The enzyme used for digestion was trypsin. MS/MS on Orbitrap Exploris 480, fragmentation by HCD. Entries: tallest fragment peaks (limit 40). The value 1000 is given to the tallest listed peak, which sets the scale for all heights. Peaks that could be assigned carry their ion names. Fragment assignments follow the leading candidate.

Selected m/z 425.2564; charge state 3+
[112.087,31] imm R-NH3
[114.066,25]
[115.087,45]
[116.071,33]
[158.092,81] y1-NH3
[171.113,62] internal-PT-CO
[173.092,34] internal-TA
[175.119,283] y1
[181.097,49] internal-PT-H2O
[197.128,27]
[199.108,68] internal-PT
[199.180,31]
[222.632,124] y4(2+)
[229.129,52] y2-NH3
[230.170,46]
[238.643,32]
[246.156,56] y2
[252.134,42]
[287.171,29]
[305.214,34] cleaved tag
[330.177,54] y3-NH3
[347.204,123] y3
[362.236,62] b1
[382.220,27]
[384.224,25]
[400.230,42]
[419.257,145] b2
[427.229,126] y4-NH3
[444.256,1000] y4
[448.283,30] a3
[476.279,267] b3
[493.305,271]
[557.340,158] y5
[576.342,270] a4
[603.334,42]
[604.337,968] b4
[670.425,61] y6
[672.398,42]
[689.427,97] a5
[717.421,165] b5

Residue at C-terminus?
The residue is arginine (R).

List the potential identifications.
1. [+304.2071]-GGGQIIPTAR: 99%

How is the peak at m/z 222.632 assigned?
Assignment for m/z 222.632: y4(2+), i.e. the last 4 residues (PTAR), charge 2+.

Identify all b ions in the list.
b1, b2, b3, b4 and b5.